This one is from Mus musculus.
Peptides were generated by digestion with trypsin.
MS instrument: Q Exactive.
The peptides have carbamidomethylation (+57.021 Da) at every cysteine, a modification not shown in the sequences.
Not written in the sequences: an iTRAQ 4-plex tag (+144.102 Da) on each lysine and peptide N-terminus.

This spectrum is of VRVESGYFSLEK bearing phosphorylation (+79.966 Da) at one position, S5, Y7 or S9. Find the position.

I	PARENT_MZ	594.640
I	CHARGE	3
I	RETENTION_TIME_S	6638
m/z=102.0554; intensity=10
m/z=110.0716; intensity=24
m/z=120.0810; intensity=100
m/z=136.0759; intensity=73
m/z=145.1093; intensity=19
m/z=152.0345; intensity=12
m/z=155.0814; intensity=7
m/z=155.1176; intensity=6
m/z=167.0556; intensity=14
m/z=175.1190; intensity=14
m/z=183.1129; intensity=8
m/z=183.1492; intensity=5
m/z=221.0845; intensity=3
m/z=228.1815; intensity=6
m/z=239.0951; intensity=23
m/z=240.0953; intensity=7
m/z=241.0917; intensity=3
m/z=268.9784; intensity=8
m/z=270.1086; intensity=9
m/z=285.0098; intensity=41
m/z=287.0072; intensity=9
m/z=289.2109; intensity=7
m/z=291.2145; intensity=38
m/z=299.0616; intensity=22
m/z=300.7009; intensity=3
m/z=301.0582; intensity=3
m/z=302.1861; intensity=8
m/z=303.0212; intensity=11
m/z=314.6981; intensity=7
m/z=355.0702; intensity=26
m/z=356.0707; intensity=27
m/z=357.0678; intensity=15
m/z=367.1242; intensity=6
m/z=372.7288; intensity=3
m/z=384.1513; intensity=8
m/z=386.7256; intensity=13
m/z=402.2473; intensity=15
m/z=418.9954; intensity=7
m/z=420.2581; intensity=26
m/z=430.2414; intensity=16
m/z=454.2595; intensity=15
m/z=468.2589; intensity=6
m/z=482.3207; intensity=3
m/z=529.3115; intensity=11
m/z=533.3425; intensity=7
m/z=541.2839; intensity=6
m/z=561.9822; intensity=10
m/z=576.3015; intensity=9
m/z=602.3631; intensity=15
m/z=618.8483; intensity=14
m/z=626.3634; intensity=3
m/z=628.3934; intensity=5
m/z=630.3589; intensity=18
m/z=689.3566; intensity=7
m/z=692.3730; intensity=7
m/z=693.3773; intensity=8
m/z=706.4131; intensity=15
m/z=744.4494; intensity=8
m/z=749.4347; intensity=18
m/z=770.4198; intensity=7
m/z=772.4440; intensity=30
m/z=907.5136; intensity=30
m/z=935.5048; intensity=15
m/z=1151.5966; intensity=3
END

Site: S9. Peptide: VRVESGYFS(ph)LEK. b7++ at 468.2589 and b7 at 935.5048 can be matched with the modification on S9, but not with it on Y7. The ions b6++ at 386.7256, b6 at 772.4440 and b7 at 935.5048 fit S9 and not S5.

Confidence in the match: confident
Fragment matches:
* 102.0554 = immonium E
* 120.0810 = immonium F
* 136.0759 = immonium Y
* 145.1093 = tag ion
* 291.2145 = y1
* 314.6981 = b4++
* 386.7256 = b6++
* 402.2473 = y2-H2O
* 420.2581 = y2
* 468.2589 = b7++
* 482.3207 = b3-NH3
* 533.3425 = y3
* 561.9822 = precursor-H3PO4+++
* 576.3015 = b9-H3PO4++
* 602.3631 = y4-H3PO4
* 628.3934 = b4
* 744.4494 = a6
* 749.4347 = y5-H3PO4
* 772.4440 = b6
* 907.5136 = a7
* 935.5048 = b7
* 1151.5966 = b9-H3PO4